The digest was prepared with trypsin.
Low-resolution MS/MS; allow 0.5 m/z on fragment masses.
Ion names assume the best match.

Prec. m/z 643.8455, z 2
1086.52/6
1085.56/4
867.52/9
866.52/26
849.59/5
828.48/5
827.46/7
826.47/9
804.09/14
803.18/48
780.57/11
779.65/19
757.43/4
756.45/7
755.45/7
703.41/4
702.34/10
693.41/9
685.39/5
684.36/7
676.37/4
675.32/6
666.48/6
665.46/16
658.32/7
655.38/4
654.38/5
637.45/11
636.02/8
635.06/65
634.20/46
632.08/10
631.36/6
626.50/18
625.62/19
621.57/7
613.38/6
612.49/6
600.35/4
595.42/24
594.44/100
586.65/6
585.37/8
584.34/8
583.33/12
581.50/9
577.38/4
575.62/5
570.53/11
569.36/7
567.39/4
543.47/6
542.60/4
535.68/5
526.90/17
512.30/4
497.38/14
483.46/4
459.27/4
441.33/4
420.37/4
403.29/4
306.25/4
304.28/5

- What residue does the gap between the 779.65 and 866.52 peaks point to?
  With a residue mass of 87.03, serine (S) matches the gap of 86.87.

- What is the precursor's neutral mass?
  1285.676 Da, which is the difference m/z − 1.00728 multiplied by 2.

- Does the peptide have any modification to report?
  No modification to report.

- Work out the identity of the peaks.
  497.38: y4, 594.44: y5, 665.46: y6, 779.65: y7, 866.52: y8, 483.46: y9^2, 526.90: y10^2, 570.53: y11^2, 693.41: b7, 577.38: y5-17, 849.59: y8-17, 304.28: b3-18, 403.29: b4-18, 675.32: b7-18, 635.06: precursor-18^2, 595.42: y5+i, 666.48: y6+i, 780.57: y7+i, 867.52: y8+i

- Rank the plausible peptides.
  FSSVSNAPPPKR (0.99)

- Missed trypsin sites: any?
  Yes, 1: after K11.

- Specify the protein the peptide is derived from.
  Neural cell adhesion molecule 1 (A0A8W8L2H7), residues 539 to 550 (other genes whose proteins hold it: 3).